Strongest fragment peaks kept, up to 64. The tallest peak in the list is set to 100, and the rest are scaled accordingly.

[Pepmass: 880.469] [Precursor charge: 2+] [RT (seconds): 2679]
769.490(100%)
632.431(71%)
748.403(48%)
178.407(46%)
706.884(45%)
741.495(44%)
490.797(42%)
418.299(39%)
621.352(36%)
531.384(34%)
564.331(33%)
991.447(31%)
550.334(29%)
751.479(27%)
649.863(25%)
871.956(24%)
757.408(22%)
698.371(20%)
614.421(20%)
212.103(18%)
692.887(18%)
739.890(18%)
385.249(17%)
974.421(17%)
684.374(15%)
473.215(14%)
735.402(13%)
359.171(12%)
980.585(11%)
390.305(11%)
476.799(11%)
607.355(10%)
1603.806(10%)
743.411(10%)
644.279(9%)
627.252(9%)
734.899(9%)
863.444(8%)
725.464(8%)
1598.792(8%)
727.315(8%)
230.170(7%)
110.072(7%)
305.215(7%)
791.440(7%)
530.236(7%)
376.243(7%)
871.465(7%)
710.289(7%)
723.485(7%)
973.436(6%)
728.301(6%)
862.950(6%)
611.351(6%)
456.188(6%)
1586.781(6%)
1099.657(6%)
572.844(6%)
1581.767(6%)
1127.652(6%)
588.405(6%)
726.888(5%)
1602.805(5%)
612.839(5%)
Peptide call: [TMTpro]-IITHPNFNGNTLD
Assignment confidence: 99%
Lower-ranked matches: n/a
Modified residues: a TMTpro tag on the N-terminus
Formula: C72[13C]7H123N19[15N]2O24
Monoisotopic mass: 1758.9225 Da
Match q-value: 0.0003
Observed mass: 1758.923 Da
Cleavage: one end was not made by the enzyme
Order taken from the database: P5-N6, L12-D13
Assignments:
m/z 991.447: y9
m/z 418.299: b1
m/z 531.384: b2
m/z 632.431: b3
m/z 769.490: b4
m/z 980.585: b6
m/z 490.797: b6^2+
m/z 1127.652: b7
m/z 564.331: b7^2+
m/z 621.352: b8^2+
m/z 649.863: b9^2+
m/z 706.884: b10^2+
m/z 757.408: b11^2+
m/z 973.436: y9-H2O
m/z 974.421: y9-NH3
m/z 614.421: b3-H2O
m/z 751.479: b4-H2O
m/z 612.839: b8-NH3^2+
m/z 698.371: b10-NH3^2+
m/z 748.403: b11-H2O^2+
m/z 390.305: a1
m/z 741.495: a4
m/z 1099.657: a7
m/z 871.465: parent-H2O^2+
m/z 871.956: parent-NH3^2+
m/z 212.103: int(PN)
m/z 359.171: int(PNF)
m/z 473.215: int(PNFN)
m/z 530.236: int(PNFNG)
m/z 644.279: int(PNFNGN)
m/z 110.072: imm H
m/z 305.215: tag ion

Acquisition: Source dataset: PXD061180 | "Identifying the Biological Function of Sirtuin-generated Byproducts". Origin (species): Homo sapiens. The proteins were cleaved with trypsin. Instrument = Orbitrap Fusion Lumos; fragmentation = HCD.